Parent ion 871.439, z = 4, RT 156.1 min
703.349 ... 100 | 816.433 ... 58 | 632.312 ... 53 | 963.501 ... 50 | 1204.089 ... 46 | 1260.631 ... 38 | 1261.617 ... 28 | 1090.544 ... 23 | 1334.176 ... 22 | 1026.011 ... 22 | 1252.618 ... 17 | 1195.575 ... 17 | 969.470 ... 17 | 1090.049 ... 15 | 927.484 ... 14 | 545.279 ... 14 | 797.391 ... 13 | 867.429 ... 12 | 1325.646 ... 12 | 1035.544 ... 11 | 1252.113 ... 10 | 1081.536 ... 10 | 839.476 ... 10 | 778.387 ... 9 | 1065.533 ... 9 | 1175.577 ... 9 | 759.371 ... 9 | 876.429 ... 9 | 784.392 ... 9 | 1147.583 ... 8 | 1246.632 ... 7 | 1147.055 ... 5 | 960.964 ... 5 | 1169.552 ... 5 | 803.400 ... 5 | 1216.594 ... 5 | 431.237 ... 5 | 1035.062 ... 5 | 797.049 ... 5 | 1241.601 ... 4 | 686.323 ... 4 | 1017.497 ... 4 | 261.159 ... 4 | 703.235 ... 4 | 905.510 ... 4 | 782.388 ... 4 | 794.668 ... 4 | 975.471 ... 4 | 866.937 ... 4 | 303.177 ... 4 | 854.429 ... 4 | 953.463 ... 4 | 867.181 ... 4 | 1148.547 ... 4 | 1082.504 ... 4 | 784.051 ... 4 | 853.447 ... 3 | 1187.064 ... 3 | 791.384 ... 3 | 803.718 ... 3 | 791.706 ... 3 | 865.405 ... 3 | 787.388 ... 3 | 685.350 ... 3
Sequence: QVVSRDLEEETGLHTGWIQNGGLFIASNQQR
Conf.: near certain, 99%
Monoisotopic mass: 3481.7338 Da | Matched intensity: 78% | Protein: Sarcosine dehydrogenase, mitochondrial (Sardh, Q99LB7) | Protein positions: 132-162 | Species: Mus musculus | Neutral mass: 3481.727 Da | Stretches of unproven order: Q1-E8, E9-H14, T15-G16, Q30-R31
Annotated peaks: 261.159: internal LF, 303.177: y2, 431.237: y3, 545.279: y4, 632.312: y5, 686.323: y6-NH3, 703.349: y6, 784.051: b21+++, 784.392: b21+++ isotope, 797.391: b14++, 816.433: y7, 866.937: p-H2O++++, 867.181: p-NH3++++, 867.429: b16-H2O++, 876.429: b16++, 927.484: b8, 960.964: b17-NH3++, 963.501: y8, 969.470: b17++, 1017.497: b18-NH3++, 1026.011: b18++, 1081.536: b19-NH3++, 1090.049: b19++, 1090.544: y20-NH3++, 1147.055: b20++, 1175.577: b21++, 1195.575: b22-NH3++, 1204.089: b22++, 1252.113: b23-NH3++, 1252.618: b23-NH3++ isotope, 1260.631: b23++, 1325.646: b12-H2O, 1334.176: b24++

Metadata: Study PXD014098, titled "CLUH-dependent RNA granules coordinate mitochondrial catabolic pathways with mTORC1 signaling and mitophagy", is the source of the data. organism=Mus musculus. Sample details: material: primary hepatocytes; genotype: liver-specific Cluh knockout. The sample was digested using trypsin. Measured on Q Exactive (HCD).